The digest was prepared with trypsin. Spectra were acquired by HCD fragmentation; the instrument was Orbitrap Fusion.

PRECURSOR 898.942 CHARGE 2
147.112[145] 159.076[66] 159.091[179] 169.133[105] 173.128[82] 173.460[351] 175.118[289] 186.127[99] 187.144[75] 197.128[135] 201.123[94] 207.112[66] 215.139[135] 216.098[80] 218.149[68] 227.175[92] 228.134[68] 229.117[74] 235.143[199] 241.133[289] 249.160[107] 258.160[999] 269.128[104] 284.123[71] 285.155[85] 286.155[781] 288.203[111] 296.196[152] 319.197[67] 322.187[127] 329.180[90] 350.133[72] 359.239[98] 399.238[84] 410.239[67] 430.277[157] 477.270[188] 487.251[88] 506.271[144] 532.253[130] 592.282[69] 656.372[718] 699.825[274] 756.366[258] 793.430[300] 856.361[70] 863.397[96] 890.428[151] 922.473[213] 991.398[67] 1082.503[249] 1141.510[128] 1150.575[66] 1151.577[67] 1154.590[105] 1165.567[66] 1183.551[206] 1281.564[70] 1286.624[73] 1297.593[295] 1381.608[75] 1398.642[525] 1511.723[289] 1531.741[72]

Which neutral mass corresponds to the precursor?
Neutral mass = 2 × (m/z − 1.00728) = 1795.869 Da.

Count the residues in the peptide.
Length: 15 residues.

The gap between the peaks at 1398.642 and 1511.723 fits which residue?
It works out to 113.081, which fits leucine or isoleucine (L/I) (residue mass 113.084).

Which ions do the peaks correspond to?
159.09 -> W immonium | 175.12 -> y1 | 187.14 -> int. IT-CO | 197.13 -> int. IT-H2O | 215.14 -> int. IT | 216.10 -> int. TN | 258.16 -> a2 | 286.16 -> b2 | 288.20 -> y2 | 329.18 -> int. ITN | 359.24 -> y3 | 399.24 -> b3 | 430.28 -> y4 | 592.28 -> y10(2+) | 656.37 -> y6 | 699.83 -> y12(2+) | 756.37 -> y13(2+) | 793.43 -> y7 | 890.43 -> prec-NH3(2+) | 922.47 -> y8 | 1082.50 -> y9 | 1141.51 -> b9 | 1183.55 -> y10 | 1297.59 -> y11 | 1381.61 -> y12-NH3 | 1398.64 -> y12 | 1511.72 -> y13

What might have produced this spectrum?
- WVITNTC[Carbamidomethyl]EHPEAALR - 99%

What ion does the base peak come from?
m/z 258.160, ion a2, the first 2 residues (WV), charge 1+, minus CO.